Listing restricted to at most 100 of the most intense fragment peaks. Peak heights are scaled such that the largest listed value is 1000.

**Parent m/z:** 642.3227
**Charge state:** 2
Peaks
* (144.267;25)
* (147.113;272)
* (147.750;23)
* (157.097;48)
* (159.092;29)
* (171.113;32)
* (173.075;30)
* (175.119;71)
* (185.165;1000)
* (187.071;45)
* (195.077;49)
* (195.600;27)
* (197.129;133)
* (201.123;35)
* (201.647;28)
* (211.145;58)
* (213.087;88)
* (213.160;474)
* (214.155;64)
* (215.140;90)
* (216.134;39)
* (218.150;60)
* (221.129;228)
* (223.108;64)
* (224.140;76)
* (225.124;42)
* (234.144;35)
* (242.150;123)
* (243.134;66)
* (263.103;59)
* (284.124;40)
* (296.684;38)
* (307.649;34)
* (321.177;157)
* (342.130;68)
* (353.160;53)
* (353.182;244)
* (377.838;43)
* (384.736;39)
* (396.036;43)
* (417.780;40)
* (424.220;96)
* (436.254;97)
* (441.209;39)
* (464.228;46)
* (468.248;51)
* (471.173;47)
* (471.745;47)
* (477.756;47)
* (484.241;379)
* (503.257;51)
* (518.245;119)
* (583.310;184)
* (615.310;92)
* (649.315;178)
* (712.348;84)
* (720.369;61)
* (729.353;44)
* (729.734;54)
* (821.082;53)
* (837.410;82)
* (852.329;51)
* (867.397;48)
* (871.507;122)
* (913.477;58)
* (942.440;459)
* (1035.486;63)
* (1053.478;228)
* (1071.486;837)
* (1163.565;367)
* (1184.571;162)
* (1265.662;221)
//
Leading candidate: VLETEEVYSSK
Conf.: 0.99
Not ruled out: none
Chemical formula: C56H90N12O22
Precursor error: +1.2 ppm
Bond coverage: 9 of 10
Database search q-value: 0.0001
Observed mass: 1282.631 Da
What each peak is: 147.113: y1 | 185.165: a2 | 213.160: b2 | 215.140: int LE-CO | 216.134: y2-H2O | 225.124: int LE-H2O | 234.144: y2 | 243.134: int LE | 321.177: y3 | 484.241: y4 | 583.310: y5 | 712.348: y6 | 942.440: y8 | 1053.478: y9-H2O | 1071.486: y9 | 1184.571: y10

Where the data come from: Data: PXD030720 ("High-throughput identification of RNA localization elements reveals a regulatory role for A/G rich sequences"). Organism: Mus musculus. Recorded for this sample: material: RNA pull-down eluate from differentiated neuronal cell lysate; extract: desthiobiotinylated RNA affinity purification. Peptides were produced with trypsin as the protease. Measured on Q Exactive HF. Multiply charged fragments may be listed at their singly charged m/z, since the data were charge-deconvoluted.